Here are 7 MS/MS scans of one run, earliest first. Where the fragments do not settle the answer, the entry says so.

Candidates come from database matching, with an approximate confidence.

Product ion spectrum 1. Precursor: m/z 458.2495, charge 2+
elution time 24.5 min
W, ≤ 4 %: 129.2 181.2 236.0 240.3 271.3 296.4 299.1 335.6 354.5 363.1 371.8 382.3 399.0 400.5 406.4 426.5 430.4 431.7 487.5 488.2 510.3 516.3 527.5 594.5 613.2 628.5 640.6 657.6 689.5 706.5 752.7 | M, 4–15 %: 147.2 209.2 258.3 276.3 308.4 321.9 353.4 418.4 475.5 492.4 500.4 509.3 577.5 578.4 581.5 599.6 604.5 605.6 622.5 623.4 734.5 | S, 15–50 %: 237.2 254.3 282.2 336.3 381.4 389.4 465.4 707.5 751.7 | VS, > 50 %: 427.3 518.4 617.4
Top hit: [Carbamidomethyl]-QLVEIEK, fair
Precursor neutral mass: 914.484 Da
Interpreted peaks:
- 129.2: y(1)-18
- 147.2: y(1)
- 271.3: a(2)
- 276.3: y(2)
- 282.2: b(2)-17
- 299.1: b(2)
- 381.4: b(3)-17
- 382.3: b(3)-17 isotope
- 389.4: y(3)
- 509.3: b(4)-18
- 518.4: y(4)
- 617.4: y(5)
- 622.5: b(5)-18

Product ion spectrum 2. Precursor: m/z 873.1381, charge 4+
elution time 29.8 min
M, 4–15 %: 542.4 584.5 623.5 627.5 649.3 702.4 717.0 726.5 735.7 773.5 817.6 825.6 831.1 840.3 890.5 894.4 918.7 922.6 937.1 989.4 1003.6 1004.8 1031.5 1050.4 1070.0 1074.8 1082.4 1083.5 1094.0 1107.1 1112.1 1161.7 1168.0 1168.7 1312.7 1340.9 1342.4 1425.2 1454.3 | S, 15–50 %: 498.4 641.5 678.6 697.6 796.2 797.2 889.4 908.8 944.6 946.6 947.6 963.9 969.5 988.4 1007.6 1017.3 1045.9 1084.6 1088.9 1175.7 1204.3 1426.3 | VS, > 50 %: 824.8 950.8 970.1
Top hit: [Carbamidomethyl]-AVGDKLPEC[Carbamidomethyl]EADDGC[Carbamidomethyl]PKPPEIAHGYVEHSVR, speculative; alternatively AVGD[Carbamidomethyl]KLPEC[Carbamidomethyl]EADDGC[Carbamidomethyl]PKPPEIAHGYVEHSVR, speculative; alternatively AVGDK[Carbamidomethyl]LPEC[Carbamidomethyl]EADDGC[Carbamidomethyl]PKPPEIAHGYVEHSVR, speculative; alternatively AVGDKLPEC[Carbamidomethyl]E[Carbamidomethyl]ADDGC[Carbamidomethyl]PKPPEIAHGYVEHSVR, speculative
Precursor neutral mass: 3488.523 Da
Interpreted peaks, assuming the first:
- 498.4: y(4)
- 542.4: y(9)^2
- 623.5: b(6)-18
- 627.5: y(5)
- 641.5: b(6)
- 678.6: y(18)^3
- 717.0: y(19)^3
- 726.5: y(6)
- 796.2: y(14)^2
- 889.4: y(7)
- 890.5: y(7) isotope
- 908.8: y(16)^2
- 946.6: y(8)
- 947.6: y(8) isotope
- 950.8: b(17)^2 or y(25)^3
- 988.4: y(26)^3 or y(17)^2
- 1017.3: y(18)^2
- 1074.8: y(19)^2
- 1112.1: b(20)^2
- 1168.0: y(21)^2
- 1168.7: b(21)^2
- 1204.3: b(22)^2
- 1425.2: y(25)^2

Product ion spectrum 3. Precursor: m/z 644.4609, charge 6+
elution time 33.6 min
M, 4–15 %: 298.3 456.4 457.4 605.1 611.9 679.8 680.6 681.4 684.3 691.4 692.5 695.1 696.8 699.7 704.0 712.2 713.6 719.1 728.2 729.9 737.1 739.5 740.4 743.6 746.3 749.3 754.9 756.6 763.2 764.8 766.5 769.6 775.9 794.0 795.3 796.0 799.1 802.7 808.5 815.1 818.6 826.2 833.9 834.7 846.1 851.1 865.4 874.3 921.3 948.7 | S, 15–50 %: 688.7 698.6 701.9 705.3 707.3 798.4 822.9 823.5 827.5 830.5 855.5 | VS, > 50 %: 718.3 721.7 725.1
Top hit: no peptide assigned
Precursor neutral mass: 3860.722 Da

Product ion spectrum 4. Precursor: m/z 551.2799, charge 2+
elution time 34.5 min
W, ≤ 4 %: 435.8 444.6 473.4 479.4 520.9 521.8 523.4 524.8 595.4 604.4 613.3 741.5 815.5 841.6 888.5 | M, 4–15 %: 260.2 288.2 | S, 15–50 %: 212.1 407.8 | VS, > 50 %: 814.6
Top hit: [Carbamidomethyl]-VMPIC[Carbamidomethyl]LPSK, tentative
Precursor neutral mass: 1100.545 Da
Interpreted peaks:
- 260.2: a(2)
- 288.2: b(2)
- 407.8: y(7)^2
- 473.4: y(8)^2
- 814.6: y(7)
- 815.5: y(7) isotope

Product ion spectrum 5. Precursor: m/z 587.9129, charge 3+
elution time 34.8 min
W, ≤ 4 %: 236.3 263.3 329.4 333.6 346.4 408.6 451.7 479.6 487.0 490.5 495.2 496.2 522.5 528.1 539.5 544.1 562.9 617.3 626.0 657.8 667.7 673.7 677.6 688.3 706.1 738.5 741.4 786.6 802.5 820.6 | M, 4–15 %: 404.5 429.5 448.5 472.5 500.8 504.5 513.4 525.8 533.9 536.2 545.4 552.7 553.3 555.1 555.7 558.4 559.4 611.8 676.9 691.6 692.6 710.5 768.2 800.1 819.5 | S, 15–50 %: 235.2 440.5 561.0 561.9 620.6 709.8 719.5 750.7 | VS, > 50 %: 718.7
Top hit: YVM[Oxidation]LPVADQDQC[Carbamidomethyl]IR + a potassium ion in place of a proton (+37.956 Da) (site open), good
Organism: Homo sapiens | Precursor neutral mass: 1760.717 Da
Interpreted peaks:
- 235.2: a(2)
- 263.3: b(2)
- 448.5: y(3)
- 472.5: b(8)^2
- 620.6: b(5) or y(10)^2
- 691.6: y(5)
- 692.6: y(5) isotope
- 750.7: y(12)^2
- 819.5: y(6)
- 820.6: y(6) isotope

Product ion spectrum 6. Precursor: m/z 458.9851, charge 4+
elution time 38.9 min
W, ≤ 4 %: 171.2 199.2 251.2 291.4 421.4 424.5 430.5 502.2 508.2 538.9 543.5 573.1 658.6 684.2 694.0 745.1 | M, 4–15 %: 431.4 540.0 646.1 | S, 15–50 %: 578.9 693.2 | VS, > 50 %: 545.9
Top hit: unknown
Precursor neutral mass: 1831.911 Da

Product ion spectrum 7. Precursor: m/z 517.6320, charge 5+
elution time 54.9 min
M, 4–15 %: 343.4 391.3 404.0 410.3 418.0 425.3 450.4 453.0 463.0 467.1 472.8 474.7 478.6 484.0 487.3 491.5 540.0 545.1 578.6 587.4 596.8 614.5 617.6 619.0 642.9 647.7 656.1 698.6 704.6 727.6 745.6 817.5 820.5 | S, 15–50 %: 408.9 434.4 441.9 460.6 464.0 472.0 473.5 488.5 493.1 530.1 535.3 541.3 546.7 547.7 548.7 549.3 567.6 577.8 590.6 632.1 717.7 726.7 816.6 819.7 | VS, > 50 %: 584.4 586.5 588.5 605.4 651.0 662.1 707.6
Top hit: SM[Oxidation]GGKEDLIWELLNQAQEHFGK and a potassium ion in place of a proton (+37.956 Da), position not fixed by the fragments, good
Organism: Homo sapiens | Precursor neutral mass: 2583.124 Da
Interpreted peaks:
- 488.5: y(4)
- 584.4: y(14)^3
- 586.5: y(10)^2
- 642.9: y(11)^2
- 651.0: b(11)^2
- 707.6: b(12)^2
- 726.7: y(12)^2
- 819.7: y(13)^2

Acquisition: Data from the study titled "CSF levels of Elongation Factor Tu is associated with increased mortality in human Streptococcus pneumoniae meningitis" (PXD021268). Species of origin: Homo sapiens. Conditions of this sample: material: cerebrospinal fluid; clinical group: pneumococcal meningitis; time: hospital admission, before antibiotics. Digestion enzyme: trypsin. Instrument used: LTQ Orbitrap. Fragmentation used: CID. Fragments were measured at unit resolution, so match them within 0.5 m/z.